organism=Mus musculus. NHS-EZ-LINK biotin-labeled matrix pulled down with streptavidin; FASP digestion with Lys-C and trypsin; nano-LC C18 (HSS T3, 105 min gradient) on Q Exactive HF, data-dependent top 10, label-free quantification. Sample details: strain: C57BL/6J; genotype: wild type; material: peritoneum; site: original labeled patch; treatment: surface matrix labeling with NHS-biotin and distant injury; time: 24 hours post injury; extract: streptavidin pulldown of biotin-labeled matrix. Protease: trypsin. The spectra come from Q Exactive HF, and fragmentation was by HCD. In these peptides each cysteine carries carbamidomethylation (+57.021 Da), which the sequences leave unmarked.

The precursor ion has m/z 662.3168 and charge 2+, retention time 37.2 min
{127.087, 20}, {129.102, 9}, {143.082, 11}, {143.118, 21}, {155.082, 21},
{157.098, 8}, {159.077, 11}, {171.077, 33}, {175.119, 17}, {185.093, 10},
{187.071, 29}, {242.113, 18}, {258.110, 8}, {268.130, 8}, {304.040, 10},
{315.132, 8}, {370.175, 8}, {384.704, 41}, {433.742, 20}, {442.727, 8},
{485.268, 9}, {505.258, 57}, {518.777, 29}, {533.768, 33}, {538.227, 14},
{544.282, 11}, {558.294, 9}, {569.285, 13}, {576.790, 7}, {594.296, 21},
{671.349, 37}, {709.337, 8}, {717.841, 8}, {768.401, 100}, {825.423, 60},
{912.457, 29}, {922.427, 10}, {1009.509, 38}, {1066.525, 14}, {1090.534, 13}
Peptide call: GEAGPSGPP(+15.99)GPTGAR (0.70)
Neutral mass: 1322.619 Da
Labelled peaks: 175.119 = y1, 558.294 = y6, 671.349 = y7, 768.401 = y8, 384.704 = y8^2, 825.423 = y9, 912.457 = y10, 1009.509 = y11, 505.258 = y11^2, 1066.525 = y12, 533.768 = y12^2, 569.285 = y13^2, 187.071 = b2, 258.110 = b3, 315.132 = b4, 538.227 = b7-H2O, 159.077 = a2, 127.087 = int(GP-CO), 143.082 = int(P(+15.99)G-CO), 155.082 = int(GP), 157.098 = int(PS-CO), 171.077 = int(P(+15.99)G), 185.093 = int(PS), 242.113 = int(GPS), 268.130 = int(GPP(+15.99))